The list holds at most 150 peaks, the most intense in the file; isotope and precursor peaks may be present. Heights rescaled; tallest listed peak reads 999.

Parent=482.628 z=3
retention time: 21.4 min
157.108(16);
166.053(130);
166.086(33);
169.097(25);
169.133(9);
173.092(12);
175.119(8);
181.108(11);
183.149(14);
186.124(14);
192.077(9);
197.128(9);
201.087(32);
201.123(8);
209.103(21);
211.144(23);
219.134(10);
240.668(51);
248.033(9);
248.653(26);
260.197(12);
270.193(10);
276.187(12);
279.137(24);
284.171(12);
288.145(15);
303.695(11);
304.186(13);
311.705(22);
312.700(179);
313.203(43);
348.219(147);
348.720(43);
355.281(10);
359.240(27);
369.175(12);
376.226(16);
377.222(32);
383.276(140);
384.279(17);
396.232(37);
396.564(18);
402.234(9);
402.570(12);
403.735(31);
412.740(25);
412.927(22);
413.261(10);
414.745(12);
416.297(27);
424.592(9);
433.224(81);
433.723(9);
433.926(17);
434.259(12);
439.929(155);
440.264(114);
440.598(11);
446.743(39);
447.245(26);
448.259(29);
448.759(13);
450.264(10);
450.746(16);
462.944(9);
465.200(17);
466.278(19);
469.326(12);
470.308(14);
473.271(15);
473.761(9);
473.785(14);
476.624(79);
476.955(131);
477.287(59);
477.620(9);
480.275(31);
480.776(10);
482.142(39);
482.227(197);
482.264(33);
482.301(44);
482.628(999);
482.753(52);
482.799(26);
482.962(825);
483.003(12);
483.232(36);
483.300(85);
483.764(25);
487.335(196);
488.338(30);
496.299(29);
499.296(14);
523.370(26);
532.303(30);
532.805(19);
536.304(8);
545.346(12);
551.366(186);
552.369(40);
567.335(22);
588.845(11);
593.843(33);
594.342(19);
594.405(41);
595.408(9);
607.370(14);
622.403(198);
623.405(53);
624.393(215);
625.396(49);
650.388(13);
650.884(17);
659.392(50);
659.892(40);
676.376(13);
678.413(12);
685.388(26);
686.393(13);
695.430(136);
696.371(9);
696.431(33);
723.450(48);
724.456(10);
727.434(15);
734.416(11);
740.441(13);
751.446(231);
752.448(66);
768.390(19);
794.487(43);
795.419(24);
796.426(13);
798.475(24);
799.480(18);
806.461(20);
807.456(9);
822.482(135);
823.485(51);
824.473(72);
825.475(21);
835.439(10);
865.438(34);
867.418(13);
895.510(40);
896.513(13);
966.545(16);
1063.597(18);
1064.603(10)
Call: RLLPAAEAHARLK (99%)
Elemental formula: C64H112N22O16 | Calculated monoisotopic mass: 1444.8627 Da | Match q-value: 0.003 | Protein match: Tripartite motif-containing protein 72 (TRIM72, Q6ZMU5) | Observed mass: 1444.862 Da
Fragment annotation: 169.10 (int. PA), 173.09 (int. AE-CO), 181.11 (int. AH-CO), 183.15 (int. LP-CO), 201.09 (int. AE), 209.10 (int. AH), 211.14 (int. LP), 240.67 (b4++), 260.20 (y2), 270.19 (b2), 276.19 (b5++), 304.19 (y5-NH3++), 311.71 (b6++), 312.70 (y5++), 313.20 (y5++ isotope), 348.22 (y6++), 348.72 (y6++ isotope), 355.28 (a3), 369.18 (int. PAAE), 376.23 (b7++), 383.28 (b3), 384.28 (b3 isotope), 403.74 (y7-H2O++), 412.74 (y7++), 416.30 (y3), 448.26 (y8++), 448.76 (y8++ isotope), 469.33 (y4-H2O), 470.31 (y4-NH3), 476.62 (parent-H2O+++), 476.96 (parent-NH3+++), 477.29 (parent-NH3+++ isotope), 477.62 (parent-NH3+++ 2nd isotope), 480.28 (b9++), 480.78 (b9++ isotope), 482.63 (parent+++), 482.96 (parent+++ isotope), 483.30 (parent+++ 2nd isotope), 487.34 (y4), 488.34 (y4 isotope), 523.37 (a5), 532.30 (y10++), 532.81 (y10++ isotope), 551.37 (b5), 552.37 (b5 isotope), 588.85 (y11++), 593.84 (b11++), 594.34 (b11++ isotope), 594.41 (a6), 595.41 (a6 isotope), 607.37 (y5-NH3), 622.40 (b6), 623.41 (b6 isotope), 624.39 (y5), 625.40 (y5 isotope), 650.39 (b12++), 650.88 (b12++ isotope), 695.43 (y6), 696.43 (y6 isotope), 723.45 (a7), 724.46 (a7 isotope), 734.42 (b7-NH3), 751.45 (b7), 752.45 (b7 isotope), 794.49 (a8), 806.46 (y7-H2O), 822.48 (b8), 823.49 (b8 isotope), 824.47 (y7), 825.48 (y7 isotope), 895.51 (y8), 896.51 (y8 isotope), 966.55 (y9), 1063.60 (y10), 1064.60 (y10 isotope)

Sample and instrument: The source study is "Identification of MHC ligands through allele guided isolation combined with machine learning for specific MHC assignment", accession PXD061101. Source species: Homo sapiens. Recorded for this sample: strain: LP-1; material: cell line MHC class I immunopeptides; extract: 20% acetonitrile C18 elution. The peptides went into the measurement without being digested by a protease. Note that the data were acquired on Q Exactive with HCD fragmentation.